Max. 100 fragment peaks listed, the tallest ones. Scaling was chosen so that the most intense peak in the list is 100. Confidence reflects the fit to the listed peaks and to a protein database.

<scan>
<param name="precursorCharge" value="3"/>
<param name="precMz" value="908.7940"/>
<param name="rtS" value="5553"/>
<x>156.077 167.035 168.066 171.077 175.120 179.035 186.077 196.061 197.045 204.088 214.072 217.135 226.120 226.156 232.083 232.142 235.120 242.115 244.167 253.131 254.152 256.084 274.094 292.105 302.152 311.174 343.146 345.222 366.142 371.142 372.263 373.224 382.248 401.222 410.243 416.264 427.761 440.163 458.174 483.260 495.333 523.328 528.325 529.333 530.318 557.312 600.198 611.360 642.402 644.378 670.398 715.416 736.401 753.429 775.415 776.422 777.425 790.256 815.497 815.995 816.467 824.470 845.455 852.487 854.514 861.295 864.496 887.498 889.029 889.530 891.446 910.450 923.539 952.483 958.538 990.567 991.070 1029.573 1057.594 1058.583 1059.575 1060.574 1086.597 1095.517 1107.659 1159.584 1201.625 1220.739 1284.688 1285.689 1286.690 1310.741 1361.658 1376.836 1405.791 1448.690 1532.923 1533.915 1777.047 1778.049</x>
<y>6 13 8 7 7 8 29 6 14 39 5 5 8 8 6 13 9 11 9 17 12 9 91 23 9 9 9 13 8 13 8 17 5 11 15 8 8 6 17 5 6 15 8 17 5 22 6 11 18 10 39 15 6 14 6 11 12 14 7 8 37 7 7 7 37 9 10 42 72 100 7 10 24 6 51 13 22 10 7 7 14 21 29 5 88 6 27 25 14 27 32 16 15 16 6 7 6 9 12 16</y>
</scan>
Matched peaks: 244.167 -> y2 +PK, 372.263 -> y3 +K, 854.514 -> y9, 427.761 -> y9^2, 1107.659 -> y12 +PGV, 1220.739 -> y13 +L, 1376.836 -> y15 +GV, 1532.923 -> y17 +GV, 815.497 -> y18^2 +P, 302.152 -> b3 +FPG, 401.222 -> b4 +V, 557.312 -> b6 +GV, 670.398 -> b7 +L, 824.470 -> b9 +PG, 923.539 -> b10 +V, 1405.791 -> b16, 226.156 -> y2-H2O, 217.135 -> a2, 373.224 -> a4, 642.402 -> a7, 168.066 -> HexNAc-2H2O oxonium, 186.077 -> HexNAc-H2O oxonium, 204.088 -> HexNAc oxonium, 274.094 -> NeuAc-H2O oxonium, 292.105 -> NeuAc oxonium, 366.142 -> HexHexNAc oxonium, 889.029 -> Y0^2, 990.567 -> Y1^2, 1777.047 -> Y0, 254.152 -> internal PGV, 311.174 -> internal PGVG, 382.248 -> internal GVKP, 410.243 -> internal PGVGV, 483.260 -> internal PTGAGV, 523.328 -> internal PGVGVL, 815.995 -> y18^2 13C, 889.530 -> Y0^2 13C, 991.070 -> Y1^2 13C, 1533.915 -> y17 13C, 1778.049 -> Y0 13C
Putative IDs:
- FPGVGVLPGVPT(+947.32)GAGVKPK (confidence 90%)
PTMs: O-linked sugar of composition HexNAc1Hex1NeuAc2 on T12
Calculated mass: 2723.3528 Da
Precursor error: +2.7 ppm
Share of listed intensity explained: 53%
Cleavages seen: 10 of 18
Source protein: Elastin (ELN, P15502)
Protein's organism: Homo sapiens
Order not fixed by the main ion series: G5-V6, P8-G9, P11-V16, P18-K19

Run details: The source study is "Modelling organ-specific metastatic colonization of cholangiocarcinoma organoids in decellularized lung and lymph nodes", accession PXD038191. The sample derives from Homo sapiens. The sample: material: decellularized lung tissue. Protease used: trypsin. Instrument: Orbitrap Fusion Lumos, HCD.